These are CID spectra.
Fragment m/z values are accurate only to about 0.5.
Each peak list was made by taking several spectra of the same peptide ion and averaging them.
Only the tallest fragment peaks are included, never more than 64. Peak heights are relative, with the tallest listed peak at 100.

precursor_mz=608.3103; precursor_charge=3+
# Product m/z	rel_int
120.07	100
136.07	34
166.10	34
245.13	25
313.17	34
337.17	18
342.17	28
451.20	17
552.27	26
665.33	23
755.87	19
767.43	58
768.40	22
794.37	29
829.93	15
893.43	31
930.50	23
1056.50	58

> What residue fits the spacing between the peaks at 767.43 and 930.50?
For a gap of 163.07, the match is tyrosine (Y), with residue mass 163.06.

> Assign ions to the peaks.
166.10	y1 +F
313.17	y2 +F
767.43	y6
930.50	y7 +Y
337.17	b3 +AHQ
451.20	b4 +N
552.27	b5 +T
665.33	b6 +L
794.37	b7 +E
893.43	b8 +V
1056.50	b9 +Y
755.87	b13(2+)
120.07	imm(F)
136.07	imm(Y)
768.40	y6+i

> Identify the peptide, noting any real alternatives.
AHQNTLEVYPPFLFF
Probability correct: 0.99

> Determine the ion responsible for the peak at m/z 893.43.
m/z 893.43: b8, the first 8 residues (AHQNTLEV), charge 1+.

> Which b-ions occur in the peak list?
b3, b4, b5, b6, b7, b8, b9 and b13.